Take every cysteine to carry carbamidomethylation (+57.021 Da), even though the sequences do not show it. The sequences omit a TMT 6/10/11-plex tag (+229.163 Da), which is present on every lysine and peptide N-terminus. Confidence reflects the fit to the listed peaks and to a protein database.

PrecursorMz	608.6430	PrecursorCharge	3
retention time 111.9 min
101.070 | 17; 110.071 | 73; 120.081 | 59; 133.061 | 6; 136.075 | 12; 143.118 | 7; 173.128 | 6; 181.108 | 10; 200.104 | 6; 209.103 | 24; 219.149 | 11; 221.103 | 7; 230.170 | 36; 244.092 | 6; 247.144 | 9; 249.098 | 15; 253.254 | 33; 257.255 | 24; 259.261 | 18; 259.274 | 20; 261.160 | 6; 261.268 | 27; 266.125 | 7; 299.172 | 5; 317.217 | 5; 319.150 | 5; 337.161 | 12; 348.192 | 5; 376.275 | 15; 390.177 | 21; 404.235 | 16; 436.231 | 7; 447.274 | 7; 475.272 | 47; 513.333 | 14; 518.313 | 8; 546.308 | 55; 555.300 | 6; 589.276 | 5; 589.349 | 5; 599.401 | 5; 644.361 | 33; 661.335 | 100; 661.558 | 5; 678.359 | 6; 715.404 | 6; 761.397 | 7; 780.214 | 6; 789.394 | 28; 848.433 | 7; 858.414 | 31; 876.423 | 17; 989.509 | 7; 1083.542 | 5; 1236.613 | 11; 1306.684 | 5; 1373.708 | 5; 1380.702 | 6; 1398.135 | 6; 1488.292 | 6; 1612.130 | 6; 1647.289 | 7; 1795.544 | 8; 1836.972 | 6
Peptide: SSAADQSLFVAQHAY
Confidence: secure, 99%
Modified residues: only the fixed ones | Formula: C78[13C]4H123N20[15N]O26 | Mass error: +1.0 ppm | Cleavages seen: 10 of 14 | From protein: Fructose-bisphosphate aldolase (MGAL_10B028849, A0A8B6BVI8) | Position in protein: 351-365 | Taxon: Mytilus galloprovincialis
Assignments:
101.070 | 17 [Q immonium]; 110.071 | 73 [H immonium]; 120.081 | 59 [F immonium]; 133.061 | 6 [n/a]; 136.075 | 12 [Y immonium]; 143.118 | 7 [n/a]; 173.128 | 6 [n/a]; 181.108 | 10 [int. HA-28]; 200.104 | 6 [int. AQ]; 209.103 | 24 [int. HA]; 219.149 | 11 [int. FV-28]; 221.103 | 7 [n/a]; 230.170 | 36 [tag ion]; 244.092 | 6 [int. DQ]; 247.144 | 9 [int. FV]; 249.098 | 15 [n/a]; 253.254 | 33 [n/a]; 257.255 | 24 [n/a]; 259.261 | 18 [n/a]; 259.274 | 20 [n/a]; 261.160 | 6 [int. LF]; 261.268 | 27 [n/a]; 266.125 | 7 [int. QH]; 299.172 | 5 [int. VAQ]; 317.217 | 5 [n/a]; 319.150 | 5 [n/a]; 337.161 | 12 [int. AQH]; 348.192 | 5 [int. SLF]; 376.275 | 15 [n/a]; 390.177 | 21 [y(3)]; 404.235 | 16 [b(2)]; 436.231 | 7 [int. VAQH]; 447.274 | 7 [a(3)]; 475.272 | 47 [b(3)]; 513.333 | 14 [n/a]; 518.313 | 8 [a(4)]; 546.308 | 55 [b(4)]; 555.300 | 6 [n/a]; 589.276 | 5 [y(5)]; 589.349 | 5 [n/a]; 599.401 | 5 [n/a]; 644.361 | 33 [n/a]; 661.335 | 100 [b(5)]; 661.558 | 5 [n/a]; 678.359 | 6 [n/a]; 715.404 | 6 [n/a]; 761.397 | 7 [a(6)]; 780.214 | 6 [n/a]; 789.394 | 28 [b(6)]; 848.433 | 7 [a(7)]; 858.414 | 31 [b(7)-18]; 876.423 | 17 [b(7)]; 989.509 | 7 [b(8)]; 1083.542 | 5 [n/a]; 1236.613 | 11 [n/a]; 1306.684 | 5 [b(11)]; 1373.708 | 5 [n/a]; 1380.702 | 6 [n/a]; 1398.135 | 6 [n/a]; 1488.292 | 6 [n/a]; 1612.130 | 6 [n/a]; 1647.289 | 7 [n/a]; 1795.544 | 8 [n/a]; 1836.972 | 6 [n/a]

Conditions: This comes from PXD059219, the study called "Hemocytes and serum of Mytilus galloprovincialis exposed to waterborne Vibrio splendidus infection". The specimen is from Mytilus galloprovincialis. Sample details: run type: fraction series; material: hemocytes; tmt mix: 5 control and 5 Vibrio splendidus infected pools; fraction: high pH fraction 4. The proteins had been digested by trypsin. Acquisition instrument: LTQ Orbitrap Elite.